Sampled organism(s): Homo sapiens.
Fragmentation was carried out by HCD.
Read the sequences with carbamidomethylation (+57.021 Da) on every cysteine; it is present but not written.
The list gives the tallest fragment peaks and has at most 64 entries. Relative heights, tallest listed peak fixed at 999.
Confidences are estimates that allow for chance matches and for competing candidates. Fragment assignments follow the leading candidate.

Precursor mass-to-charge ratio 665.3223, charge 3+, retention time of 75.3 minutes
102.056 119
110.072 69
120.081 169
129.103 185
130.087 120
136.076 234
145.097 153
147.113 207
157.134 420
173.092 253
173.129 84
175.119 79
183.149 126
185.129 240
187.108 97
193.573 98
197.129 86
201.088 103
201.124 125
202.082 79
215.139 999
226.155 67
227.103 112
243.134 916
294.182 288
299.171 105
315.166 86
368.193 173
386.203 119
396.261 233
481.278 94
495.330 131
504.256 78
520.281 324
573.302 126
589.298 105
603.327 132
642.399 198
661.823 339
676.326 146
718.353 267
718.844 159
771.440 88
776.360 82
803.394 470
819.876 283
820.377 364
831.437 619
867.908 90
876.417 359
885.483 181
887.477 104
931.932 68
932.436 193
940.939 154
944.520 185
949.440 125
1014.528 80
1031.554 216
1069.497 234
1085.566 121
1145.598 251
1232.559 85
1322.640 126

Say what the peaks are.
{"y1 +K": 147.113, "y2 +F": 294.182, "y4 +PE": 520.281, "y7 +PGE": 803.394, "y8 +E": 932.436, "y9 +H": 1069.497, "y12 +PGV": 1322.640, "y12^2": 661.823, "y13^2 +N": 718.844, "y14^2 +D": 776.360, "y15^2 +S": 819.876, "y16^2 +L": 876.417, "y17^2 +E": 940.939, "b2 +IE": 243.134, "y1-H2O": 129.103, "y1-NH3": 130.087, "y16-NH3^2": 867.908, "y17-H2O^2": 931.932, "a2": 215.139, "LS-CO internal": 173.129, "LS internal": 201.124, "EP internal": 227.103, "NPGV internal": 368.193, "immonium E": 102.056, "immonium H": 110.072, "immonium F": 120.081, "y15^2 isotope": 820.377}

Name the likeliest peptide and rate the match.
IELSDNPGVHEPGEPEFK
Match probability: 0.99
Not ruled out: none

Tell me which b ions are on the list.
b2.

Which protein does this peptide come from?
Carboxypeptidase E (CPE, P16870), residues 91 to 108.

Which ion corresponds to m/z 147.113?
m/z 147.113 is identified as y1, representing the last residue (K), charge 1+.